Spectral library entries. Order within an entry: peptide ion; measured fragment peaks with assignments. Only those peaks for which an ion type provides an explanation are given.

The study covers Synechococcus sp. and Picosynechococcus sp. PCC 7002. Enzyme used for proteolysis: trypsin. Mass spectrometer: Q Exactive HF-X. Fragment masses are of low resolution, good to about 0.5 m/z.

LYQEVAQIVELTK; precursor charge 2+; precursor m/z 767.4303
490.3 290 y4
534.4 93 b4
589.5 114 y5
629.4 242 y11^2+
633.4 112 b5
702.5 120 y6
758.4 908 prec-H2O^2+
830.4 182 y7
901.6 285 y8
945.4 171 b8
1044.7 193 b9
1112.6 999 y10-NH3
1113.7 420 y10-NH3 M+1
1129.6 121 y10
1268.8 209 b11-H2O
1269.9 85 b11-H2O M+1
1286.6 92 b11
Match probability: 99%

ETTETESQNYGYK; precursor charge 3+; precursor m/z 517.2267
337.2 135 b6-H2O^2+
367.3 174 y3
430.3 886 y7^2+
443.1 182 b4-H2O
444.8 126 b8-H2O^2+
545.4 999 y9^2+
644.3 367 y5
691.4 153 b6
772.4 178 y6
859.3 202 y7
860.4 43 y7 M+1
Match probability: 99%

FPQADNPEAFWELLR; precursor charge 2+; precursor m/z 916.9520
288.2 30 y2
355.3 25 b3-H2O
416.3 22 a4
444.4 65 b4
530.4 107 y4
541.3 31 b5-H2O
559.3 155 b5
656.3 129 b6-NH3
673.3 220 b6
674.5 56 b6 M+1
716.5 225 y5
717.5 78 y5 M+1
770.4 34 b7
785.9 123 y13-H2O^2+
795.0 42 y13^2+
843.7 310 y14^2+
863.6 186 y6
864.6 95 y6 M+1
899.5 113 b8
908.2 186 prec-H2O^2+
934.6 163 y7
935.7 82 y7 M+1
1117.6 37 b10
1142.6 35 y9-H2O
1160.7 999 y9
1161.7 445 y9 M+1
1257.7 32 y10-NH3
1274.6 339 y10
1275.7 224 y10 M+1
1389.6 250 y11
1390.7 148 y11 M+1
1432.7 15 b12
1460.8 203 y12
1461.8 132 y12 M+1
1570.8 21 y13-H2O
1571.8 31 y13-NH3
1572.9 28 y13-NH3 M+1
1588.7 81 y13
1589.9 45 y13 M+1
1658.8 32 b14
1659.8 17 b14 M+1
Match probability: 99%